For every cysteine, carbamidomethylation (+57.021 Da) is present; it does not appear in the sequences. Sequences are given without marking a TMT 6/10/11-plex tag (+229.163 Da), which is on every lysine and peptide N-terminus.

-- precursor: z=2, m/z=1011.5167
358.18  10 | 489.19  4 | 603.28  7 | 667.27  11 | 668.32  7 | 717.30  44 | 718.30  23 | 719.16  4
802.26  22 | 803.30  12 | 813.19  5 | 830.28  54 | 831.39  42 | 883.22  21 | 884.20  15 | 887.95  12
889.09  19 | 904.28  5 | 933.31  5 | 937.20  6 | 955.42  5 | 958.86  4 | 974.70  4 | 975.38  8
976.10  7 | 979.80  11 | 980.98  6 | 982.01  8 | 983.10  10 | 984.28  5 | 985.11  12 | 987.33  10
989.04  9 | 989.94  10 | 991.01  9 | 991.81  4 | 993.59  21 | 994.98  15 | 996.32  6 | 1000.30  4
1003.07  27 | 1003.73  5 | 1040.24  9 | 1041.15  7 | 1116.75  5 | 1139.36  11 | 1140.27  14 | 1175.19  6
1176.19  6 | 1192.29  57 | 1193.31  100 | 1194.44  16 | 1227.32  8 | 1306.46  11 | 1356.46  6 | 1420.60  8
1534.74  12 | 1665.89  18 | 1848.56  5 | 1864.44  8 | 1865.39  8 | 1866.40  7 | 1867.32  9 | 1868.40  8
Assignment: QMNNIPLVSETNNYR
Estimated probability: 0.99
Other contenders: -
Mods: only the fixed ones | Formula: C83[13C]4H141N24[15N]O28S | Monoisotopic mass: 2021.0203 Da | Precursor error: -0.7 ppm | From protein: Kelch repeat and BTB domain-containing protein 6 (KBTBD6, Q86V97) | Organism: Homo sapiens | Residues the ladder does not order: P6-L7, S9-E10, T11-R15
Identified fragments: {"358.18": "b1", "489.19": "b2", "603.28": "b3", "667.27": "y5", "717.30": "b4", "718.30": "b4 M+1", "802.26": "a5", "813.19": "b5-NH3", "830.28": "b5", "883.22": "y7", "884.20": "y7 M+1", "1040.24": "b7", "1041.15": "b7 M+1", "1139.36": "b8", "1192.29": "y10"}

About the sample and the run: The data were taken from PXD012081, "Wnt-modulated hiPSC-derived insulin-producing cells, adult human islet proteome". Biological source: Homo sapiens. The sample: run type: fraction series; material: hiPSC-derived pancreatic endocrine cells and adult pancreatic islets (mixed in TMT pool); extract: basic pH reversed-phase peptide fraction. Proteins were proteolysed with trypsin. Setup: Orbitrap Fusion, CID. Fragment tolerance: 0.5 m/z.